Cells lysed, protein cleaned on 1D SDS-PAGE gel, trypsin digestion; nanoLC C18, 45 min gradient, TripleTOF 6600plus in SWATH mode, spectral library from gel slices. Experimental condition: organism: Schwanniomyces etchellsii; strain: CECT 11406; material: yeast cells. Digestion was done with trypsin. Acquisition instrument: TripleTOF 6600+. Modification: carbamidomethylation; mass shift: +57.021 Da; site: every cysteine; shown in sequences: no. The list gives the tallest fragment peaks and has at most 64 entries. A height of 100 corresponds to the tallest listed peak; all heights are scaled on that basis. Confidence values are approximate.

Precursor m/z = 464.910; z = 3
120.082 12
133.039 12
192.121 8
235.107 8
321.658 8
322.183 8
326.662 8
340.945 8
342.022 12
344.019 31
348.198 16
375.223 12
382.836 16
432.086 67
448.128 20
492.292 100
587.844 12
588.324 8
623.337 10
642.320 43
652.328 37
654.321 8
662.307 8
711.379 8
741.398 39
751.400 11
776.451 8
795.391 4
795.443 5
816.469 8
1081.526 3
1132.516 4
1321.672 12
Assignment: AGDRIEVCGIFR (confidence 90%)
Mods: only the fixed ones
Monoisotopic mass: 1391.6980 Da
Fragment annotation: immonium F 120.082, b6++ 321.658, y2 322.183, y5++ 326.662, y4 492.292, b6 642.320, y5 652.328, b7 741.398, y6 751.400, y11 1321.672